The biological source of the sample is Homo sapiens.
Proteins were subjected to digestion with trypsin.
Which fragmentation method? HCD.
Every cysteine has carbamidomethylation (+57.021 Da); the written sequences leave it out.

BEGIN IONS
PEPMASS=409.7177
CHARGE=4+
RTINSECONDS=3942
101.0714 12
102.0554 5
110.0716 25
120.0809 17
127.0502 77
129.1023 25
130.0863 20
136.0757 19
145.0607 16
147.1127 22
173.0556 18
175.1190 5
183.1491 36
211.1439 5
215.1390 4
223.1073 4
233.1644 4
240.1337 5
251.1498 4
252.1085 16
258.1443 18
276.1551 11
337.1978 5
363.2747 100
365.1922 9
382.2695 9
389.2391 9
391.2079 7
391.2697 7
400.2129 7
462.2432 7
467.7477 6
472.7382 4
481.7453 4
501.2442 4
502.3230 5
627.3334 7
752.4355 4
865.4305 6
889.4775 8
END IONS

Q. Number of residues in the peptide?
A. Residue count: 15.

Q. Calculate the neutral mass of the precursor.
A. The m/z less the proton mass (1.00728), all multiplied by 4, is 1634.842 Da.

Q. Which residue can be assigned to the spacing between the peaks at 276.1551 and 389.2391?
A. gap=113.0840; residue=leucine or isoleucine (L/I); residue mass=113.0841

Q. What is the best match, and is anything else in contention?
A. GDPIGGHIHSYLLEK
Confidence in the match: 99%

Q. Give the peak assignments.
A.
mz,ion
147.1127,y1
276.1551,y2
389.2391,y3
502.3230,y4
889.4775,y7
627.3334,y11^2+
173.0556,b2
129.1023,y1-H2O
130.0863,y1-NH3
258.1443,y2-H2O
145.0607,a2
252.1085,int GGH
365.1922,int IGGH
462.2432,int PIGGH
501.2442,int IHSY
102.0554,imm(E)
110.0716,imm(H)
136.0757,imm(Y)

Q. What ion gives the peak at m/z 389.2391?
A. m/z 389.2391 corresponds to y3, i.e. the last 3 residues (LEK), charge 1+.

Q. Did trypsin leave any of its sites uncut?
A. None.